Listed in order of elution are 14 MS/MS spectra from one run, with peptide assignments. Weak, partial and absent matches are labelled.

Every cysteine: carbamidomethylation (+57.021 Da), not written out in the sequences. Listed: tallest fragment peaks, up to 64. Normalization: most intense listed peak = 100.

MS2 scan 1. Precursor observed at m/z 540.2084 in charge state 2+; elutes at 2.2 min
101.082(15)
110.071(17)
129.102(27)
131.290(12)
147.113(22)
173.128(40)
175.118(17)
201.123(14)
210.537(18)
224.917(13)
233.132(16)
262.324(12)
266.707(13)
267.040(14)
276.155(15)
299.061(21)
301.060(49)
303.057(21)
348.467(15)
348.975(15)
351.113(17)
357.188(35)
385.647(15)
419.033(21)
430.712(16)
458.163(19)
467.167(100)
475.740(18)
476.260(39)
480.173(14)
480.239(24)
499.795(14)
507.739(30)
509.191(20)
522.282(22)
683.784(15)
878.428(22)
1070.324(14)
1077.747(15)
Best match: unassigned
Measured neutral mass: 1078.402 Da

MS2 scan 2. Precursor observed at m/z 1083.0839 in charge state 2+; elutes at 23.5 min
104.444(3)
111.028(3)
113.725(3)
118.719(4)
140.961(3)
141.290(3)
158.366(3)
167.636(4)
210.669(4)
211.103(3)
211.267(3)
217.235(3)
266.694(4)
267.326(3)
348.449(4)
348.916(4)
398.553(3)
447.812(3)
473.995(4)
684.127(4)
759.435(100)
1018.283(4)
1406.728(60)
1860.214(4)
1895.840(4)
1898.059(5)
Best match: NANFAKLQAGYLFPEIGRR - 35%
Measured neutral mass: 2164.153 Da
Assignments:
* 1406.728 = y12

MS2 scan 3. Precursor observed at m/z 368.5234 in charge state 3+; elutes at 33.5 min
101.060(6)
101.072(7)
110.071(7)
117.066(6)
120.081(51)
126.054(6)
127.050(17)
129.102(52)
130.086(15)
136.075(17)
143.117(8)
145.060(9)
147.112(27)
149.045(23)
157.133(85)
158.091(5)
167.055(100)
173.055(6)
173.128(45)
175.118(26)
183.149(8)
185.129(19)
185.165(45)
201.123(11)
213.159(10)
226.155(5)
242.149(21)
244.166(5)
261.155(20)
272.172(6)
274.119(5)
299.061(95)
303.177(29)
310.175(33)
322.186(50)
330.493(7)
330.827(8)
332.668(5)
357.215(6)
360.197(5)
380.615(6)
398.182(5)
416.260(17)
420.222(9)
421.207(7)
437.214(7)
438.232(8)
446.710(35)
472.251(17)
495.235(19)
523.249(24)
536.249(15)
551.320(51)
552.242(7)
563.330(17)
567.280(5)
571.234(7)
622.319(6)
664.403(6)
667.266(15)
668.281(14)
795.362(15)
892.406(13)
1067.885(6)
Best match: no confident match
Measured neutral mass: 1102.548 Da

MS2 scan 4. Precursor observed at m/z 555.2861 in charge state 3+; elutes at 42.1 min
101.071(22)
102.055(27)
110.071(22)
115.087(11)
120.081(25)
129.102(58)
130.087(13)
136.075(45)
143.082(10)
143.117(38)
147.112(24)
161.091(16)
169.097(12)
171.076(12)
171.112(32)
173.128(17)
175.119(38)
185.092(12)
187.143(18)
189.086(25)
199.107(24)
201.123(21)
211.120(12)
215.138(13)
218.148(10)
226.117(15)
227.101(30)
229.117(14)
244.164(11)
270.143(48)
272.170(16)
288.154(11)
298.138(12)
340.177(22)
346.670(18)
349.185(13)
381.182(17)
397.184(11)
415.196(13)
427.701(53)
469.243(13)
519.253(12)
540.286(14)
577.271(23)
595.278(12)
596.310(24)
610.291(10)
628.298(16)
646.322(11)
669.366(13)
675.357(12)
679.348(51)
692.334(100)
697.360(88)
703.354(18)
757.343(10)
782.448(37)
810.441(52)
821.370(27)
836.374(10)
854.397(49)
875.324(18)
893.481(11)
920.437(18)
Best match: ARPAAETIPEAAAHTTG - 90%
Modifications: none
Measured neutral mass: 1662.836 Da
Assignments:
* 102.055 = imm. E
* 110.071 = imm. H
* 211.120 = b2-NH3
* 298.138 = internal PEA
* 340.177 = b7-H2O^2
* 349.185 = b7^2
* 397.184 = y4-H2O
* 415.196 = y4
* 427.701 = y9^2
* 577.271 = internal PEAAAH
* 596.310 = b6
* 610.291 = y7-H2O
* 628.298 = y7
* 669.366 = a7
* 679.348 = b7-H2O
* 697.360 = b7
* 757.343 = y8
* 782.448 = a8
* 810.441 = b8
* 836.374 = y9-H2O
* 854.397 = y9
Probably co-isolated: STVEPSFADR/2 at m/z 554.77, with y1 175.119, b2 189.086, b3 288.154, y5 595.278, y6 692.334, y7 821.370, y8 920.437

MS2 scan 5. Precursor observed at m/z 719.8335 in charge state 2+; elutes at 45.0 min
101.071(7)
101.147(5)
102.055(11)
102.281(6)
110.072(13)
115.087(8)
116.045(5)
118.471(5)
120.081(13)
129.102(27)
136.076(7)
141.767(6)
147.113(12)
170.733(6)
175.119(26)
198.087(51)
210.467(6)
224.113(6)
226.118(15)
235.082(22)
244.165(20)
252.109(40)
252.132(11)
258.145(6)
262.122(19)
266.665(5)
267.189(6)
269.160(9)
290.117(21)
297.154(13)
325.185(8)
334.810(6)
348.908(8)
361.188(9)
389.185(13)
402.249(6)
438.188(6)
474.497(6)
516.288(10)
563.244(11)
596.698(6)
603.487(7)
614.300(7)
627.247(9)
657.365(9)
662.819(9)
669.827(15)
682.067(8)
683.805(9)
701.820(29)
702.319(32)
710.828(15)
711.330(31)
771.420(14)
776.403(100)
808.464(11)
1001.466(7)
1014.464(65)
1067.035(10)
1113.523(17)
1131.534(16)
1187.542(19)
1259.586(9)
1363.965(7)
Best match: NHWDDPVTETPK - 90%
Modifications: none
Measured neutral mass: 1437.652 Da
Assignments:
* 102.055 = imm. E
* 110.072 = imm. H
* 129.102 = y1-H2O
* 147.113 = y1
* 224.113 = a2
* 235.082 = b2-NH3
* 244.165 = y2
* 252.109 = b2
* 438.188 = b3
* 662.819 = y11^2
* 710.828 = precursor-H2O^2
* 711.330 = precursor-NH3^2
* 771.420 = y7
* 1001.466 = y9
* 1187.542 = y10

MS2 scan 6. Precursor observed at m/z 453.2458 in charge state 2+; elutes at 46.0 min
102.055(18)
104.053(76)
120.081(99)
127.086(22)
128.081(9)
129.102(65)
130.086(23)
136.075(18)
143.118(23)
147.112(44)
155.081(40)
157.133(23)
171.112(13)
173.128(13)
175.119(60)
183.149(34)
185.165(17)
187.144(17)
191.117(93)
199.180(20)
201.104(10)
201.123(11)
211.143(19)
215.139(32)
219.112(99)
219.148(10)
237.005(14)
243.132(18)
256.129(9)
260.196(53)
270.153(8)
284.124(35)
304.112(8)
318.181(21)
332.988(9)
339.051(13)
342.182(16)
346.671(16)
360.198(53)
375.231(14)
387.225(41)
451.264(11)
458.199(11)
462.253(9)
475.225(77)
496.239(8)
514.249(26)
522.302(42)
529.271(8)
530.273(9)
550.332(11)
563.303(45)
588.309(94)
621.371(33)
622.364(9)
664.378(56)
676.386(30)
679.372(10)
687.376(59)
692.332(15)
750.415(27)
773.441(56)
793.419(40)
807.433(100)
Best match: MPITSDLK at M+1 - 90%
Modifications: none
Measured neutral mass: 904.477 Da (M+1 peak)
Assignments:
* 104.053 = imm. M
* 129.102 = y1-H2O
* 130.086 = y1-NH3
* 147.112 = y1
* 201.104 = a2
* 260.196 = y2
* 304.112 = internal TSD
* 342.182 = b3
* 375.231 = y3
* 387.225 = y7^2
* 462.253 = y4
* 514.249 = internal PITSD
* 530.273 = b5
* 563.303 = y5
* 676.386 = y6
* 773.441 = y7
Probably co-isolated: IENVYLR/2 at m/z 453.76, with y1 175.119, b2 243.132, y3 451.264, y4 550.332, y5 664.378, y6 793.419

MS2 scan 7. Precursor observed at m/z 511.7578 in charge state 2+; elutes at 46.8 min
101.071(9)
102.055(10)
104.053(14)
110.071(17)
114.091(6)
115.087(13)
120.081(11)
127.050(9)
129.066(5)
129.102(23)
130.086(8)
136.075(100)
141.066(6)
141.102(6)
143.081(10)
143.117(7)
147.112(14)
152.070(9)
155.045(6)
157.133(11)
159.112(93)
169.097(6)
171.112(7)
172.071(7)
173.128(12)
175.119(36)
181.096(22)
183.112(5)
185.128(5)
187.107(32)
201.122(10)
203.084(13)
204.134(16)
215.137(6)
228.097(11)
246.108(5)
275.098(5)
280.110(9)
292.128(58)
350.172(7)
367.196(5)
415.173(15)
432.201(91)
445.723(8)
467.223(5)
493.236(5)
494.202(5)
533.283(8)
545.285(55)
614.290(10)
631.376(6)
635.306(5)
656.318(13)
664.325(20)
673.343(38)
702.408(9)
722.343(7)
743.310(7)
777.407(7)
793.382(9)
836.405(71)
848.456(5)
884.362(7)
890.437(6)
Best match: SVYQIPCR - 85%
Modifications: only the fixed ones
Measured neutral mass: 1021.501 Da
Assignments:
* 101.071 = imm. Q
* 136.075 = imm. Y
* 159.112 = a2
* 169.097 = b2-H2O
* 175.119 = y1
* 187.107 = b2
* 292.128 = internal YQ
* 350.172 = b3
* 415.173 = y3-NH3
* 432.201 = y3
* 545.285 = y4
* 656.318 = y5-NH3
* 673.343 = y5
* 836.405 = y6

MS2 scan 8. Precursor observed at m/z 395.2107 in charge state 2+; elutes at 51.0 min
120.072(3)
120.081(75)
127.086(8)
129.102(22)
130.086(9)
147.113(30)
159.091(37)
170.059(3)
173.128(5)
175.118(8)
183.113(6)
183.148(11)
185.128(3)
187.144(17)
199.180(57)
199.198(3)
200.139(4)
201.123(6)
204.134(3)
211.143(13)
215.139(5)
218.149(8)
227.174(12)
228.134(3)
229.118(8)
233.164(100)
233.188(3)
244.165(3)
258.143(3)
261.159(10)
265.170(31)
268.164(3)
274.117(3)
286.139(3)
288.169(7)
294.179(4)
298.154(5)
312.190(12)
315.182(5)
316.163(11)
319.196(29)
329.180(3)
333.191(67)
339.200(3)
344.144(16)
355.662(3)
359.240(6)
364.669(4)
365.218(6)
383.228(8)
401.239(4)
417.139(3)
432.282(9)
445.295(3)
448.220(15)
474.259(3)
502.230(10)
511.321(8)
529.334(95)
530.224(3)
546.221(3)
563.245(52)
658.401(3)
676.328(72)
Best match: no confident match
Measured neutral mass: 788.407 Da

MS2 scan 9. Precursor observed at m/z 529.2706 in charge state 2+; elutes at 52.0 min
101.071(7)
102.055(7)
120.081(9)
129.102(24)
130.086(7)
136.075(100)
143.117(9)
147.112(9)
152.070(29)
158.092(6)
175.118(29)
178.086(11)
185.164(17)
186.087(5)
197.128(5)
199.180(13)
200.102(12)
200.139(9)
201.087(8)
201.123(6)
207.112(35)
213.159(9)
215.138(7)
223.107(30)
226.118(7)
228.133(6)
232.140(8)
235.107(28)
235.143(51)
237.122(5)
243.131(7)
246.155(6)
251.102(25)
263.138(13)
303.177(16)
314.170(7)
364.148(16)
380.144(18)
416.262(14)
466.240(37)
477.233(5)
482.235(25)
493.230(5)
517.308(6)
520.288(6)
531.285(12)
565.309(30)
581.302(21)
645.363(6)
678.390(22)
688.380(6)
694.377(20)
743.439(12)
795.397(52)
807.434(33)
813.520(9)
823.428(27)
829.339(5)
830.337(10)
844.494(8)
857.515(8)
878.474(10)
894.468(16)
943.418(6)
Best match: no confident match
Measured neutral mass: 1056.527 Da

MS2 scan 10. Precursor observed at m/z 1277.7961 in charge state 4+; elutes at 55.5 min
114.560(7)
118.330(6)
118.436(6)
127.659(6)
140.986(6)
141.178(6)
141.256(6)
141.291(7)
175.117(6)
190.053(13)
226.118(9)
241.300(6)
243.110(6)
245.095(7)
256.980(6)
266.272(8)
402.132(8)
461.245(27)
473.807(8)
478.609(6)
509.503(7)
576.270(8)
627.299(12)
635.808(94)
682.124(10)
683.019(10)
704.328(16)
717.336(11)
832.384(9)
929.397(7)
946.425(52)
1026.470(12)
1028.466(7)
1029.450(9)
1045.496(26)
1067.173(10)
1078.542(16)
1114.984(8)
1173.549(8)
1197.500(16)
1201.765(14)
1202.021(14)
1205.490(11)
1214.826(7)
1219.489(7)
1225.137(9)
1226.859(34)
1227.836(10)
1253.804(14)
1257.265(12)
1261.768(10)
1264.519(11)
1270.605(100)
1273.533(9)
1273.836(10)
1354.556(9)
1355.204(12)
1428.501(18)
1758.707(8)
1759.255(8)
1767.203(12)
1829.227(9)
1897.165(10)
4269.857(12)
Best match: unknown
Measured neutral mass: 5107.155 Da

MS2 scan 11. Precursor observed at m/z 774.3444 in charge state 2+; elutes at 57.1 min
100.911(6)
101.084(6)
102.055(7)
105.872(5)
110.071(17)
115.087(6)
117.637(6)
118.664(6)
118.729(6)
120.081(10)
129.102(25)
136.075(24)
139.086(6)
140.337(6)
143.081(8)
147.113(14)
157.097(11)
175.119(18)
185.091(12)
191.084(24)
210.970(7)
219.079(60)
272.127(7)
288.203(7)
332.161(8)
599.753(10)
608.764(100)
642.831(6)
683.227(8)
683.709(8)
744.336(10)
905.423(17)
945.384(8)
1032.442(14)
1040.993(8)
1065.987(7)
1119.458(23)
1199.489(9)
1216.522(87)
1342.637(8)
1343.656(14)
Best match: SMIPSSNSSYSMTR - 90%
Modifications: none
Measured neutral mass: 1546.674 Da
Assignments:
* 136.075 = imm. Y
* 157.097 = internal PS-CO
* 175.119 = y1
* 185.091 = internal PS
* 191.084 = a2
* 219.079 = b2
* 332.161 = b3
* 599.753 = y11-H2O^2
* 608.764 = y11^2
* 744.336 = y6
* 1032.442 = y9
* 1119.458 = y10
* 1199.489 = y11-NH3
* 1216.522 = y11

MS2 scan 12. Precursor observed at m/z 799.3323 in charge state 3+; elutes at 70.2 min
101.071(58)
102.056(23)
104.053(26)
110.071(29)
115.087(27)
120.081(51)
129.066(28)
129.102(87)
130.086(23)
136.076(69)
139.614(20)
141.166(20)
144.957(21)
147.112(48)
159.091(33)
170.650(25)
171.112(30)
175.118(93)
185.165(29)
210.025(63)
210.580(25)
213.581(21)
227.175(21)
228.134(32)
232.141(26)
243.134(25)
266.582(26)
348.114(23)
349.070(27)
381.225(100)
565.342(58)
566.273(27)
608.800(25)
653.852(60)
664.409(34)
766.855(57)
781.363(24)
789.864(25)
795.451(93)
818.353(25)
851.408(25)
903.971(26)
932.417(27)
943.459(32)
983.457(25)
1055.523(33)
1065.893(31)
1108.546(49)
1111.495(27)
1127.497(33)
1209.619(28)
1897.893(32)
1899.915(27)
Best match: unassigned
Measured neutral mass: 2394.975 Da

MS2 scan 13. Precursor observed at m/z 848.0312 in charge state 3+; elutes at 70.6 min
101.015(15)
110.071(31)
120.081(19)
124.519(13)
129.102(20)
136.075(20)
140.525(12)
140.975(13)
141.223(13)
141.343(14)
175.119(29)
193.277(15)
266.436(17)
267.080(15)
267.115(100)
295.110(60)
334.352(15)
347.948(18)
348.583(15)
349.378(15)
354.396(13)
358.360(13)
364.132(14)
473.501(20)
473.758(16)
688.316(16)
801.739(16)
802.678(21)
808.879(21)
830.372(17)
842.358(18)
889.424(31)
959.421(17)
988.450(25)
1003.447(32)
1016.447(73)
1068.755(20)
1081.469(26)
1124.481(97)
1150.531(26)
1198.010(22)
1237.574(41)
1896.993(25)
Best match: M(ox)FSEGGGEDELHSFNSSSEGLGPR - 90%
Modifications: oxidation on M1
Measured neutral mass: 2541.072 Da
Assignments:
* 110.071 = imm. H
* 120.081 = imm. F
* 175.119 = y1
* 267.115 = a2
* 295.110 = b2
* 364.132 = b3-H2O
* 808.879 = y15^2
* 842.358 = precursor-NH3^3
* 889.424 = y9
* 959.421 = y18^2
* 1016.447 = y20^2
* 1124.481 = y22^2
* 1150.531 = y11
* 1198.010 = y23^2
* 1237.574 = y12

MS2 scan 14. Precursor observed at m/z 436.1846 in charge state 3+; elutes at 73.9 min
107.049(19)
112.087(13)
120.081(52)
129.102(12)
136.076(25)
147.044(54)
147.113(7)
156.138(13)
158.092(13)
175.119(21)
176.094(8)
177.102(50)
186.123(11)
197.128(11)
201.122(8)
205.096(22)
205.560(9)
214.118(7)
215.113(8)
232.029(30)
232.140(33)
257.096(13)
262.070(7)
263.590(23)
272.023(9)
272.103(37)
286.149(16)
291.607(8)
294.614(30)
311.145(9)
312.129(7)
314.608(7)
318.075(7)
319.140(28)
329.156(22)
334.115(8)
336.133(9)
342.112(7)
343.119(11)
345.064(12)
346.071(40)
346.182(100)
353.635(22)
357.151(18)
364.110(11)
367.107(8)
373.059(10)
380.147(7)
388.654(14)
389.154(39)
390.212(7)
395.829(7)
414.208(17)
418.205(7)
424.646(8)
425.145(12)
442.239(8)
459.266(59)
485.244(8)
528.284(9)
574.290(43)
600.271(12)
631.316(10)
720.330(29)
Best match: unknown
Measured neutral mass: 1305.532 Da

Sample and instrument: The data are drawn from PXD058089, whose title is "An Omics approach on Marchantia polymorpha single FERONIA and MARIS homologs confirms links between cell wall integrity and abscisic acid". Biological source: Marchantia polymorpha. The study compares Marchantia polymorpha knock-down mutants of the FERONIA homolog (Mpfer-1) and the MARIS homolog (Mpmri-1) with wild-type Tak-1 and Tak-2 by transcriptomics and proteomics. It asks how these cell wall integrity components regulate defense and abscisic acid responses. Sample details: run type: fraction series; material: thallus with rhizoids; pooled conditions: Tak-1, Tak-2, Mpfer-1, Mpmri-1; extract: strong cation exchange fractionation; fraction: SCX fraction 7. Protease for the digest: trypsin. Fragment spectra were generated by HCD and measured on Q Exactive Plus.